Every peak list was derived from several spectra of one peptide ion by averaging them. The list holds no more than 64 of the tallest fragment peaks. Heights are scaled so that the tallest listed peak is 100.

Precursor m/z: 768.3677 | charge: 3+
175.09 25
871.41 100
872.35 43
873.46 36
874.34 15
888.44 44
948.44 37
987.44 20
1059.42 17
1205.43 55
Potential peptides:
#1 RELIDDEKVEQDEEDEALK (60%)
Interpreted peaks:
871.41  b7
1205.43  y10
872.35  b7 isotope
948.44  y8
1059.42  y9-NH3

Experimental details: In terms of species, the sample is from Zea mays. Fragmentation mode: HCD. The fragment scans are low resolution (about ±0.5 m/z).